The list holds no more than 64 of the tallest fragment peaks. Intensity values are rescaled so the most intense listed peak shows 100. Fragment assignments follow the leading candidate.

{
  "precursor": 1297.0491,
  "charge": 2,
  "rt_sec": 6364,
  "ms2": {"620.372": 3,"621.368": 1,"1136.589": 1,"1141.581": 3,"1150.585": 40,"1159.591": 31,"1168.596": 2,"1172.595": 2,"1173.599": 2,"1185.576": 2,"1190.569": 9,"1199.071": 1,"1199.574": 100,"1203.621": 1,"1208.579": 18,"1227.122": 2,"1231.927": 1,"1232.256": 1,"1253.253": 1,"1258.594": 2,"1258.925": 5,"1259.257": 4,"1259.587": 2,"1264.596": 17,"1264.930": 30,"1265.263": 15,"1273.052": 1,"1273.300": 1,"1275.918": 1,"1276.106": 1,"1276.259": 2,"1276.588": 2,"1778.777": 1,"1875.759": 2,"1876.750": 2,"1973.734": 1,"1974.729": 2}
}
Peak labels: 621.368: y3; 1973.734: y13; 620.372: b3; 1172.595: b7; 1875.759: y13-H3PO4; 1173.599: b7 13C; 1876.750: y13-H3PO4 13C; 1974.729: y13 13C
Leading candidate: [TMT6plex]-RAYPYYES[Phospho]S[Phospho]GS[Phospho]LEMNK[TMT6plex]
Confidence in the match: 0.55
Alternatives: none
Neutral mass: 2592.084 Da

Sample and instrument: The sample was obtained from Plasmodium falciparum 3D7. Proteins were cut into peptides with trypsin. Instrument and fragmentation method: Orbitrap Eclipse, CID.